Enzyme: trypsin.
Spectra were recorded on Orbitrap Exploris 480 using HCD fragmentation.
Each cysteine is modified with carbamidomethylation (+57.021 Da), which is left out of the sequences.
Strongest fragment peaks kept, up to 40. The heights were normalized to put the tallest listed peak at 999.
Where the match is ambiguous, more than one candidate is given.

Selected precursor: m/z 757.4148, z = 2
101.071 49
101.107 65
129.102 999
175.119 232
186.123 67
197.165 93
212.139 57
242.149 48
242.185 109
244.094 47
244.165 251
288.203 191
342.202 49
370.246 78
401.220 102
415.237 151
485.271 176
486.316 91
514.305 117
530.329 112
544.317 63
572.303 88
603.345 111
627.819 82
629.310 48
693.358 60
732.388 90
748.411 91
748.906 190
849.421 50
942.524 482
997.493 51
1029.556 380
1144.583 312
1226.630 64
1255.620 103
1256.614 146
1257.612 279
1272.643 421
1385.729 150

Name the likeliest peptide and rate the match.
KIQDSPIESVEIR
Certainty: 99%

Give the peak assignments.
101.07 (Imm-Q) | 101.11 (a1) | 175.12 (y1) | 242.15 (internal IQ) | 242.19 (b2) | 244.09 (internal QD) | 288.20 (y2) | 342.20 (internal VEI) | 370.25 (b3) | 485.27 (b4) | 572.30 (b5) | 603.35 (y5) | 627.82 (y11-H2O++) | 732.39 (y6) | 748.41 (p-H2O++) | 748.91 (p-NH3++) | 942.52 (y8) | 1029.56 (y9) | 1144.58 (y10) | 1226.63 (b11) | 1255.62 (y11-NH3) | 1256.61 (y11-NH3 isotope) | 1272.64 (y11) | 1385.73 (y12)

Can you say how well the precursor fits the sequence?
Theoretical m/z 757.4147; mass error +0.2 ppm.